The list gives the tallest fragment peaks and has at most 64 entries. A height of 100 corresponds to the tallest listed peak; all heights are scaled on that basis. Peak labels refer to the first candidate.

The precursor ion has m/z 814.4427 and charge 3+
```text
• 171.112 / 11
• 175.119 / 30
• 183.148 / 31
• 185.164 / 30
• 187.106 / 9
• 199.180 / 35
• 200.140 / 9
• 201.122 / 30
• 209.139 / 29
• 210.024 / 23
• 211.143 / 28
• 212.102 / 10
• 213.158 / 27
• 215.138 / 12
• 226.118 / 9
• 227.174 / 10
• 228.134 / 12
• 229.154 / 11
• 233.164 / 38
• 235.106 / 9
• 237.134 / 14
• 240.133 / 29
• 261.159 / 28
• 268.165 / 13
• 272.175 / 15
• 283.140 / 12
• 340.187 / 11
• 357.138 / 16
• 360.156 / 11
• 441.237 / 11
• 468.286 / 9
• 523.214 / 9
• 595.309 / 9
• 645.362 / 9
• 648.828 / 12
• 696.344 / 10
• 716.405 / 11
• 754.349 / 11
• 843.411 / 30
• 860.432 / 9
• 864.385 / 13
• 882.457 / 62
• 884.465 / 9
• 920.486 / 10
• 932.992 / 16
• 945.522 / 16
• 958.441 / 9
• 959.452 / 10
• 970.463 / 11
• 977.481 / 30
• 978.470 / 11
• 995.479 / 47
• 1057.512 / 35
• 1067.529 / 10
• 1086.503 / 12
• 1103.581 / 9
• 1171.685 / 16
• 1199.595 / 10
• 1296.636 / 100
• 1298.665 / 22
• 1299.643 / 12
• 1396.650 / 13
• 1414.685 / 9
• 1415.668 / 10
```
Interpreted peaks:
y10: 1296.636
y14^2+: 882.457
y1: 175.119
y6: 843.411
a2: 209.139
y15^2+: 932.992
b2: 237.134
y10^2+: 648.828
y8: 1086.503
int(PLE): 340.187
y9: 1199.595
y7 isotope: 959.452
y5: 696.344
y7: 958.441
y4: 595.309
Putative peptide: HVNLITPLEKPLQN[Deamidated]FTLC[Carbamidomethyl]FR - highly likely
PTMs: deamidation on N14 and carbamidomethylation on C18 | Chemical formula: C112H177N29O30S | Calculated mass: 2440.2937 Da | Precursor mass error: +5.2 ppm | Share of listed intensity explained: 31% | Cleavages seen: 11 of 19 | Protein's organism: Homo sapiens | Stretches of unproven order: H1-V2, N3-I5, P7-K10, L17-F19

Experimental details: Organism(s): Homo sapiens. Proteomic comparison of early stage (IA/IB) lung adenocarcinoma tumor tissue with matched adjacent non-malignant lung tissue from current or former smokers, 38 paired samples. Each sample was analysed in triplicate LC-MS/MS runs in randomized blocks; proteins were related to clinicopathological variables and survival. Experimental condition: material: lung tissue; clinical group: lung adenocarcinoma tumor; method: nanoLC-MS/MS, Q Exactive Plus, data-dependent, label-free. Fragmentation was done with HCD.